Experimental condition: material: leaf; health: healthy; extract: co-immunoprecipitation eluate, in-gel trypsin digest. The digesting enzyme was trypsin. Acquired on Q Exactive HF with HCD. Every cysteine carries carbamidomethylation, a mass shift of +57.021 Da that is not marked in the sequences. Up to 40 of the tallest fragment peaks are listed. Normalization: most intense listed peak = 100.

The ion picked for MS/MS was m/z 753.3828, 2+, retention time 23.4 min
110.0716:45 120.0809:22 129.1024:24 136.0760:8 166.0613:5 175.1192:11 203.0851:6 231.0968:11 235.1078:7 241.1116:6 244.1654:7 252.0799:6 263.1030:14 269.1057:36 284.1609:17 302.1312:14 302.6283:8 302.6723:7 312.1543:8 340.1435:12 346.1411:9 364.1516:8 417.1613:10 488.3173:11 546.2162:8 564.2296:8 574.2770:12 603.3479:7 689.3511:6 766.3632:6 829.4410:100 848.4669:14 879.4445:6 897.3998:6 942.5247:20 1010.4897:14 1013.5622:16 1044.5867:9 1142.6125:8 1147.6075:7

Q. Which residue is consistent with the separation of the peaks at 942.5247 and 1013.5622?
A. The gap amounts to 71.0375; the matching residue is alanine (A) at residue mass 71.0371.

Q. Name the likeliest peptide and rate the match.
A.
1. FDTEALPEDLVTR [99%]

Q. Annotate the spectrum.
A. 120.0809 [Imm-F], 175.1192 [y1+], 231.0968 [internal TE], 235.1078 [a2+], 263.1030 [b2+], 346.1411 [b3-H2O+], 364.1516 [b3+], 417.1613 [internal DTEA], 488.3173 [y4+], 546.2162 [b5-H2O+], 564.2296 [b5+], 603.3479 [y5+], 829.4410 [y7+], 942.5247 [y8+], 1013.5622 [y9+], 1142.6125 [y10+]

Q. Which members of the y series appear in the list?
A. y1, y4, y5, y7, y8, y9 and y10.

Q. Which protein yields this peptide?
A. Lipoxygenase (LOC100832776, I1HYA9), residues 635 to 647.